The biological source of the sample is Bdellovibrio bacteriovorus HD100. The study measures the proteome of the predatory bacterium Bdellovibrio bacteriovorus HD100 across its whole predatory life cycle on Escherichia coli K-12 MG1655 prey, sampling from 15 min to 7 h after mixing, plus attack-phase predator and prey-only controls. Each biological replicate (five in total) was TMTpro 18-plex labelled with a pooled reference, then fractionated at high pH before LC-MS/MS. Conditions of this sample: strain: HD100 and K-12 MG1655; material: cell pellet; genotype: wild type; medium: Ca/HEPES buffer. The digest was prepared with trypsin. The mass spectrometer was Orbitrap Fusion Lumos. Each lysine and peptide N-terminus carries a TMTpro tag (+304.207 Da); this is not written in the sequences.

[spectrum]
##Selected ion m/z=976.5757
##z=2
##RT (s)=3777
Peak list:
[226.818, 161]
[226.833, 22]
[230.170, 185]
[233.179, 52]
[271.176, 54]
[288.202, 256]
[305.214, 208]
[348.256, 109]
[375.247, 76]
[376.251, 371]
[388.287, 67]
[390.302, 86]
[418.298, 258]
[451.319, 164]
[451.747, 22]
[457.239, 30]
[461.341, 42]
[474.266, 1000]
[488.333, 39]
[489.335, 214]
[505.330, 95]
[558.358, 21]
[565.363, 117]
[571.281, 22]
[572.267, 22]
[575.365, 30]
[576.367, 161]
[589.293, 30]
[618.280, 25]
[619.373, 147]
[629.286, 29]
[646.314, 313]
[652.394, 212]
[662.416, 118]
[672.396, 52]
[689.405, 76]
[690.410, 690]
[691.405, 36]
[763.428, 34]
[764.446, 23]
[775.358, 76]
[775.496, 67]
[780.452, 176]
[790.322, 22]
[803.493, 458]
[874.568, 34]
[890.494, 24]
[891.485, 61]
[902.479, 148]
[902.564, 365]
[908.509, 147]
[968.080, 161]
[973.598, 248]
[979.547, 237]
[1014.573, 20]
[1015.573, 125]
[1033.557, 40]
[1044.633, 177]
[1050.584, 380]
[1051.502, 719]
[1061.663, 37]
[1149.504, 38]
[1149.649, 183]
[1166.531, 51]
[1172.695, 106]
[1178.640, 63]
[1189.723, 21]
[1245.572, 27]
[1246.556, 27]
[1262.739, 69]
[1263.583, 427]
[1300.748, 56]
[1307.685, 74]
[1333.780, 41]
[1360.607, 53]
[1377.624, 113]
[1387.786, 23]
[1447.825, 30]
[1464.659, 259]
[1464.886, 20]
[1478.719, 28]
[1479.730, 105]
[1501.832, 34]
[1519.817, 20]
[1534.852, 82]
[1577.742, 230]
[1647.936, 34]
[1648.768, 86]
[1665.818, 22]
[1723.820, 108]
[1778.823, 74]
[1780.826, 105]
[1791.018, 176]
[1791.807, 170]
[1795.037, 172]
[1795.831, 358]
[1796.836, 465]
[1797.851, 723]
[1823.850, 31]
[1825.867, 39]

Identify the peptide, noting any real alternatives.
LSNALVAAQQSNK
Conf.: secure, 99%

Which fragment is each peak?
intact tag: 305.214
a1: 390.302
b1: 418.298
y1: 451.319
b2: 505.330
y2: 565.363
b3: 619.373
y3: 652.394
a4: 662.416
b4-H2O: 672.396
b4: 690.410
y4-NH3: 763.428
a5: 775.496
y4: 780.452
b5: 803.493
a6: 874.568
y5-H2O: 890.494
y5-NH3: 891.485
b6: 902.564
y5: 908.509
b7: 973.598
y6: 979.547
y7-NH3: 1033.557
b8: 1044.633
y7: 1050.584
y8: 1149.649
b9: 1172.695
y9: 1262.739
b10: 1300.748
y10: 1333.780
b11: 1387.786
y11: 1447.825
b12: 1501.832
y12: 1534.852
Another precursor seems to contribute: ALSNPDLYEGDGELR, 2+, precursor 977.00. Ions: y2 288.202, y4 474.266, b2 489.335, b3 576.367, y5 589.293, y6 646.314, y7 775.358, b7 1015.573, y9 1051.502, y10 1166.531, b8 1178.640, y11 1263.583, b9 1307.685, y12 1377.624, y13 1464.659, b11 1479.730, y14 1577.742